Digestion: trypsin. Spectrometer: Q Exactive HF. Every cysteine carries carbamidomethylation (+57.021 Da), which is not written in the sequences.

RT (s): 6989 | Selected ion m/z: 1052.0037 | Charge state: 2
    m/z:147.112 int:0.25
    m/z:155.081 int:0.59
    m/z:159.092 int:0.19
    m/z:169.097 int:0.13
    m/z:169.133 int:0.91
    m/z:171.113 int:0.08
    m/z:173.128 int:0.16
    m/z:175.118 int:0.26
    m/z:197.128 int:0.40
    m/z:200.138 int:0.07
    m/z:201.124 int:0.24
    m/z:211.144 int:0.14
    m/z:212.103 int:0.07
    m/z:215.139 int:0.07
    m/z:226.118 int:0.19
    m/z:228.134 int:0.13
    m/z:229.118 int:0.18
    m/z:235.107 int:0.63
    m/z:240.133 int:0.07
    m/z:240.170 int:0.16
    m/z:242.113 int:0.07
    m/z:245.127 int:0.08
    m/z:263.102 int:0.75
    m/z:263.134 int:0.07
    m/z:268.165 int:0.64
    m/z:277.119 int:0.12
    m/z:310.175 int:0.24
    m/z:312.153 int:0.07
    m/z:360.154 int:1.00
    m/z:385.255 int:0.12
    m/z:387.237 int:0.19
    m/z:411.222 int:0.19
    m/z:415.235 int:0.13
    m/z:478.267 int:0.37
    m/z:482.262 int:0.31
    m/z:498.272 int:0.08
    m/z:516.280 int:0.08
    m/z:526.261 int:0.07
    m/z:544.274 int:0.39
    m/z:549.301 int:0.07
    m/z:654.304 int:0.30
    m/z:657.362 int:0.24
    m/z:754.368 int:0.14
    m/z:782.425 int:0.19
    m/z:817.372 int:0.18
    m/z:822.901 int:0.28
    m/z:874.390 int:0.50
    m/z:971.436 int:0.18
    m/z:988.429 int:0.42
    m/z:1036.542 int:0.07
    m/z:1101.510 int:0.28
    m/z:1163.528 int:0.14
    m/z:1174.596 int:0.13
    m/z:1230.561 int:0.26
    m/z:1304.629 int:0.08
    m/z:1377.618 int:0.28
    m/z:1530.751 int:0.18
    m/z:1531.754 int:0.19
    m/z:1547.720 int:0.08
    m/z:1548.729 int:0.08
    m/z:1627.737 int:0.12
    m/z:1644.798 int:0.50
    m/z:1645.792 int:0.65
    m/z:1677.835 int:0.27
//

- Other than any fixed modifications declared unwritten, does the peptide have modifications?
  No reportable modification.

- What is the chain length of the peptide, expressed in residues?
  Peptide length = 19 residues.

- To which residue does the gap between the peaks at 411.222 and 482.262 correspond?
  Taking the difference yields 71.040, in agreement with alanine (A), residue mass 71.037.

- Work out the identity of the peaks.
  {"147.112": "y1", "155.081": "int. PG", "169.133": "int. PV-CO", "171.113": "int. GL", "197.128": "int. PV", "200.138": "int. LN-CO", "228.134": "int. LN", "235.107": "a2", "245.127": "int. FP", "263.102": "b2", "268.165": "int. PGL", "277.119": "int. FE", "310.175": "y2", "360.154": "b3", "411.222": "y3", "415.235": "int. PGLF", "482.262": "y4", "544.274": "int. PGLFE", "654.304": "y6", "657.362": "int. PGLFEL", "817.372": "y7", "822.901": "y15++", "874.390": "y8", "988.429": "y9", "1101.510": "y10", "1230.561": "y11", "1377.618": "y12", "1547.720": "y14", "1548.729": "y14 13C", "1627.737": "y15-NH3", "1644.798": "y15", "1645.792": "y15 13C"}

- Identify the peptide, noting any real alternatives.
  DFPVPGLFELNGYGDATYK
Match probability: 0.99
Could also be: none in contention

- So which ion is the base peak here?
  m/z 360.154: b3, the first 3 residues (DFP), charge 1+.

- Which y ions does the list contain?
  y1, y2, y3, y4, y6, y7, y8, y9, y10, y11, y12, y14 and y15.

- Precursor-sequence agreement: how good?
  Compared with the calculated m/z (1052.0071), the error amounts to -3.2 ppm.